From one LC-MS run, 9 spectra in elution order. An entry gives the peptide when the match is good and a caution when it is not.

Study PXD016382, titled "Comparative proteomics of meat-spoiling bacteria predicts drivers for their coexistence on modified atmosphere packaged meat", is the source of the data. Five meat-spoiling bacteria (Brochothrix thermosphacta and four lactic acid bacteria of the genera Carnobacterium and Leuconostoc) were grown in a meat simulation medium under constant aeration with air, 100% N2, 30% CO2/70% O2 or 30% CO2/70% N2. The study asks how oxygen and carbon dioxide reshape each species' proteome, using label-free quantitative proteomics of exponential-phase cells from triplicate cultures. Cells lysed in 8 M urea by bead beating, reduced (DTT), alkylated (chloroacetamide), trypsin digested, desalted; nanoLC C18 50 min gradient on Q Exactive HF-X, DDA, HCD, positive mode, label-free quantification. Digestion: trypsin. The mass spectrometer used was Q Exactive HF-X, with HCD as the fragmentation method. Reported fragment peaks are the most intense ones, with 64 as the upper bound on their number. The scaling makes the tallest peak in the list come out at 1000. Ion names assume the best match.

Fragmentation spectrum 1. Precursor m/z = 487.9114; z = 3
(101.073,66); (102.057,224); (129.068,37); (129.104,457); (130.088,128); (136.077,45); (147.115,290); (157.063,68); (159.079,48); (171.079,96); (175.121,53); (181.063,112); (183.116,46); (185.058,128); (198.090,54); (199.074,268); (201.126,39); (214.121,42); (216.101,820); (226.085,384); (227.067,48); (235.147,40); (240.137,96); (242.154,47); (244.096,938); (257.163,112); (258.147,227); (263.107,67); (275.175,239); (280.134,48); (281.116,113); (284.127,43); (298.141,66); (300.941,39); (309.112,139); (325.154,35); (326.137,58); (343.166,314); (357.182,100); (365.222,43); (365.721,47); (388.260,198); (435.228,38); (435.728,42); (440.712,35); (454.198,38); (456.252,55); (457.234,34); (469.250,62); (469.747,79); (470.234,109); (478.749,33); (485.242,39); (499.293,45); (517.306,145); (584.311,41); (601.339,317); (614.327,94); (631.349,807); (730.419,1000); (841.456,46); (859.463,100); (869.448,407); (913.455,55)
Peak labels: 101.07 Imm-Q, 102.06 a1, 129.10 y1-H2O, 130.09 y1-NH3, 147.12 y1, 240.14 b2-H2O, 257.16 y2-H2O, 258.15 b2, 275.18 y2, 388.26 y3, 499.29 y4-H2O, 517.31 y4
Peptide candidates:
1. EKEQETEAEIQK - moderate

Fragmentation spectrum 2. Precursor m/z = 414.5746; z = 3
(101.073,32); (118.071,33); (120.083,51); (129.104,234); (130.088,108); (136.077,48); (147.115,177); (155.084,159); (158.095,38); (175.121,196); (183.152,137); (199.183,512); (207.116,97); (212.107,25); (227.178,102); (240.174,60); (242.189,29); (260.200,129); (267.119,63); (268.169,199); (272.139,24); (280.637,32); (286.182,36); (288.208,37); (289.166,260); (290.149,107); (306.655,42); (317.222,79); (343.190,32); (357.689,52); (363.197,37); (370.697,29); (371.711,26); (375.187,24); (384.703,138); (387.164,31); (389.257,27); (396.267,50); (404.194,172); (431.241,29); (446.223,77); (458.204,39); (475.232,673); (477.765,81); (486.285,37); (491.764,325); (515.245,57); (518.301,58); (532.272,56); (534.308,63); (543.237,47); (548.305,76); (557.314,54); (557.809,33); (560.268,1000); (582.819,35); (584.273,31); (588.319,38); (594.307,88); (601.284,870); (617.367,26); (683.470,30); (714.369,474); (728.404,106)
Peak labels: 129.10 y1-H2O, 130.09 y1-NH3, 147.12 y1, 242.19 y2-H2O, 260.20 y2, 370.70 b6²⁺, 486.29 y8²⁺, 491.76 b8²⁺, 534.31 y9-H2O²⁺, 548.31 b9²⁺
Peptide candidates:
1. RNTPDRLELK - high

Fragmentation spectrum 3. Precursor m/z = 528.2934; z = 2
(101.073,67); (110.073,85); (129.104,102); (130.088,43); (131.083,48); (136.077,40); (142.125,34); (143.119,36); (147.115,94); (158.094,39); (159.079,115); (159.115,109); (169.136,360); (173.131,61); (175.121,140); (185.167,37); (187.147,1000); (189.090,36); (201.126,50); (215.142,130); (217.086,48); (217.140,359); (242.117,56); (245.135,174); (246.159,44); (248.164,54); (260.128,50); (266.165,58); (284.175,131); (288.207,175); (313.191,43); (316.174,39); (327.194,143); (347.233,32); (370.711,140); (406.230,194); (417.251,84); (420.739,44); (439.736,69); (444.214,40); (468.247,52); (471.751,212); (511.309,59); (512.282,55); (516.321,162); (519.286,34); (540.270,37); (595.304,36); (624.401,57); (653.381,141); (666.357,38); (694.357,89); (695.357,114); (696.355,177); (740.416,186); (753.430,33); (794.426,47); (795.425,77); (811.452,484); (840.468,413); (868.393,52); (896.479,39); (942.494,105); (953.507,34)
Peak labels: 110.07 Imm-H, 131.08 AS-CO internal, 158.09 y1-NH3, 159.08 AS internal, 175.12 y1, 217.14 a2, 245.14 b2, 288.21 y2, 316.17 b3, 327.19 y5²⁺, 370.71 y6²⁺, 406.23 y7²⁺, 417.25 y3, 471.75 y8²⁺, 516.32 y4, 519.29 parent-H2O²⁺, 540.27 b5, 653.38 y5, 740.42 y6, 794.43 y7-NH3, 811.45 y7, 942.49 y8
Peptide candidates:
1. LMASHVELR - very high

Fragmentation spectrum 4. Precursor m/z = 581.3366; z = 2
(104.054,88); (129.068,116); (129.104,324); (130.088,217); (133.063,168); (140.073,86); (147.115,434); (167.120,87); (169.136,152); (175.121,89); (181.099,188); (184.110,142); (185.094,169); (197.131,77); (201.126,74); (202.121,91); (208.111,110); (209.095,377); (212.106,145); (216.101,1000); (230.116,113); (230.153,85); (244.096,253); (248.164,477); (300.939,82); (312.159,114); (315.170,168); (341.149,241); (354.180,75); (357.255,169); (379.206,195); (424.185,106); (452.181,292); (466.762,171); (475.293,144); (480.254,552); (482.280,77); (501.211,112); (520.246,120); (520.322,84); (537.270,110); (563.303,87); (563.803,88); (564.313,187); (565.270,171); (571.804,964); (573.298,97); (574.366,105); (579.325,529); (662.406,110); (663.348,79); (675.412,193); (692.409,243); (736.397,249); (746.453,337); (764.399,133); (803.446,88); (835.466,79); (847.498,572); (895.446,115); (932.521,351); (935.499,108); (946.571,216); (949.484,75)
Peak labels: 129.10 y1-H2O, 130.09 y1-NH3, 147.12 y1, 216.10 b2, 315.17 b3, 475.29 y4, 574.37 y5, 675.41 y6, 746.45 y7, 847.50 y8, 946.57 y9
Peptide candidates:
1. TNVTATVSQIK - very high

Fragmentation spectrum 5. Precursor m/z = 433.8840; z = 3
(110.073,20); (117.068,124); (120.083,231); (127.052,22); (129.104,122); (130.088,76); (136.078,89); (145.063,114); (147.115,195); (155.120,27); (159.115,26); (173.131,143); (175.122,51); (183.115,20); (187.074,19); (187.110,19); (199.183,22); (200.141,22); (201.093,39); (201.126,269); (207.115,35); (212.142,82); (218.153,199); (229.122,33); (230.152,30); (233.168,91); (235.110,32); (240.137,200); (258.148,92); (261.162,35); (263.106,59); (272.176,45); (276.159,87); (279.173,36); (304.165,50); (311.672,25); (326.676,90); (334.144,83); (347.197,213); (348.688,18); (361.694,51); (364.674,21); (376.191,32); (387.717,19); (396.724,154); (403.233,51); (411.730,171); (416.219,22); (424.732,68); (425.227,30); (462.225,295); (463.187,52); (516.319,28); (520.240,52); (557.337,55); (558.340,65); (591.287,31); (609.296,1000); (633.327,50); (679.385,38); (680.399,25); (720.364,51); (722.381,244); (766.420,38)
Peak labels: 110.07 Imm-H, 175.12 y1, 201.13 a2, 229.12 b2, 304.17 y2, 364.67 y6²⁺, 520.24 y4
Peptide candidates:
1. DLETIAHDTER - high
Looks chimeric with: GSIFDAEK (2+, m/z 433.72): 145.06 b2, 147.12 y1, 258.15 b3, 276.16 y2, 347.20 y3, 462.23 y4, 591.29 b6, 609.30 y5, 722.38 y6

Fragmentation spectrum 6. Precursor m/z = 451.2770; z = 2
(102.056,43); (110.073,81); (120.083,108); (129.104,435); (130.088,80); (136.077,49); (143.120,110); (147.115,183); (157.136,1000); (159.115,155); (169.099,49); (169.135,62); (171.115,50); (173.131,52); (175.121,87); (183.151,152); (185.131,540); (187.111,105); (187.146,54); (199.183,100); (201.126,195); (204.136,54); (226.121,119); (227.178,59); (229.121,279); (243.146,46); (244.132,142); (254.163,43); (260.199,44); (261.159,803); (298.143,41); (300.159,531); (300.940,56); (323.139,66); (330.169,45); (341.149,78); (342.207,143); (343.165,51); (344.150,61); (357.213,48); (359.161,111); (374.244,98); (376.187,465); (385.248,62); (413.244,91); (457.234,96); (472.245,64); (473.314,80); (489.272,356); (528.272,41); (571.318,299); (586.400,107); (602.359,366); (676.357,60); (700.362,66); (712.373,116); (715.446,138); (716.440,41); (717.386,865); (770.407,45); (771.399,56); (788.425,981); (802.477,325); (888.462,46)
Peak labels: 102.06 Imm-E, 129.10 y1-H2O, 130.09 y1-NH3, 147.12 y1, 159.12 a2, 169.10 b2-H2O, 187.11 b2, 260.20 y2, 298.14 b3-H2O, 374.24 y3, 473.31 y4, 586.40 y5, 715.45 y6, 802.48 y7
Peptide candidates:
1. VSELVNLK - high
Looks chimeric with: IADLLDNK (2+, m/z 451.26): 185.13 b2, 261.16 y2, 300.16 b3, 376.19 y3, 413.24 b4, 489.27 y4, 602.36 y5, 717.39 y6, 788.43 y7

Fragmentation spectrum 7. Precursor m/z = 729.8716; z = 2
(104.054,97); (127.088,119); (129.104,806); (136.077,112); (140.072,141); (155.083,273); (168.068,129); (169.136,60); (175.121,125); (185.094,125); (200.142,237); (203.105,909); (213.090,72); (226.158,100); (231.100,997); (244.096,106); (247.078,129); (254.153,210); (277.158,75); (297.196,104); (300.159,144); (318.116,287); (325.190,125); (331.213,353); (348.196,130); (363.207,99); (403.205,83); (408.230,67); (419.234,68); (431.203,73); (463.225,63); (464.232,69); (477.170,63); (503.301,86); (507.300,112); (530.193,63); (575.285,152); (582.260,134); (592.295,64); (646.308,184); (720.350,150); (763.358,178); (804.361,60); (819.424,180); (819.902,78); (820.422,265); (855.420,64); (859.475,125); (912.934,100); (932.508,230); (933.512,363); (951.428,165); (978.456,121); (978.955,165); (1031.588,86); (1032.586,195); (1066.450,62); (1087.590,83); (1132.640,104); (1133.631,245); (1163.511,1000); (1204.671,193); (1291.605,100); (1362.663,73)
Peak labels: 175.12 y1, 244.10 b2, 503.30 y5, 582.26 b5-H2O, 859.48 y8, 1087.59 y10
Peptide candidates:
1. DQQDIENLGGTLR - high
Looks chimeric with: GPVATVLVQQGTMR (2+, m/z 728.91): 155.08 b2, 254.15 b3, 325.19 b4, 464.23 y4, 592.30 y5, 819.42 y7, 932.51 y8, 1031.59 y9

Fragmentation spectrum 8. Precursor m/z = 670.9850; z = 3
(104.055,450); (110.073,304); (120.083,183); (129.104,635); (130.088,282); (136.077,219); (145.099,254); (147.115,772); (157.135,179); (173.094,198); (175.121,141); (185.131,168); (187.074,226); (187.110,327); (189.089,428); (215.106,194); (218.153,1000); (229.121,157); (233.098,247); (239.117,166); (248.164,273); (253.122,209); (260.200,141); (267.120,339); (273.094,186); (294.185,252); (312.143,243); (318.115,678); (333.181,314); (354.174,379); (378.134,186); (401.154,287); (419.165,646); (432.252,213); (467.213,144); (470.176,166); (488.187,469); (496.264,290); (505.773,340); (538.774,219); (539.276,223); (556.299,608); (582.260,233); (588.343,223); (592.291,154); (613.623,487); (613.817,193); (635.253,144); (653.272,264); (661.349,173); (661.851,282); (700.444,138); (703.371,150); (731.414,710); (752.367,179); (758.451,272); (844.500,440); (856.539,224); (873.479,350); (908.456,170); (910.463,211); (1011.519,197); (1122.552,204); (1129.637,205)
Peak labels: 104.06 Imm-M, 110.07 Imm-H, 129.10 y1-H2O, 130.09 y1-NH3, 136.08 Imm-Y, 145.10 y3²⁺, 147.12 y1, 173.09 b2, 218.15 y2, 613.62 y16³⁺, 703.37 y7
Peptide candidates:
1. ATPDEM[+15.9949]LYYAHALDDAAK - high

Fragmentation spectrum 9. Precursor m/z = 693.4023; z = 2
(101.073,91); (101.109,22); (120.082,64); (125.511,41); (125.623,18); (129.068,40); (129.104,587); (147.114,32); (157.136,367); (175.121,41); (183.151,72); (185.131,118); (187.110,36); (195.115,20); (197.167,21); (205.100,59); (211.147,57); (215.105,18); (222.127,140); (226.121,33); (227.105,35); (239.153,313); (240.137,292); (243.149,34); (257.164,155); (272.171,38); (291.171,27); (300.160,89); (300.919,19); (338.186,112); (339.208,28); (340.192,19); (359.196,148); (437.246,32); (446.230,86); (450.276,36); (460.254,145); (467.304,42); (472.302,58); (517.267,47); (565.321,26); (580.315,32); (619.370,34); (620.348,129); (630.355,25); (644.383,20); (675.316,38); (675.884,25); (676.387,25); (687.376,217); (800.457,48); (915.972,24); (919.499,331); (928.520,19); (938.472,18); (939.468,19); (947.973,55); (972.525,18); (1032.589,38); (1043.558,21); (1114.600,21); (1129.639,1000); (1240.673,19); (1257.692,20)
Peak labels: 101.07 Imm-Q, 101.11 a1, 175.12 y1, 183.15 PL-CO internal, 211.15 PL internal, 226.12 QP internal, 227.11 PE internal, 239.15 b2-H2O, 240.14 b2-NH3, 257.16 b2, 338.19 y2, 339.21 QPL internal, 340.19 LPE internal, 437.25 PLPE internal, 450.28 b4-NH3, 460.25 y7²⁺, 467.30 b4, 565.32 y9²⁺, 580.32 y4, 620.35 y10-H2O²⁺, 919.50 y7, 1032.59 y8, 1129.64 y9, 1240.67 y10-NH3, 1257.69 y10
Peptide candidates:
1. KQPLPEILEYR - very high
Looks chimeric with: AIDVNKFESM[+15.9949]QIGLASPDK (3+, m/z 693.70): 147.11 y1, 185.13 b2, 300.16 b3, 359.20 y3, 446.23 y4, 517.27 y5, 630.36 y6, 687.38 y7, 800.46 y8, 928.52 y9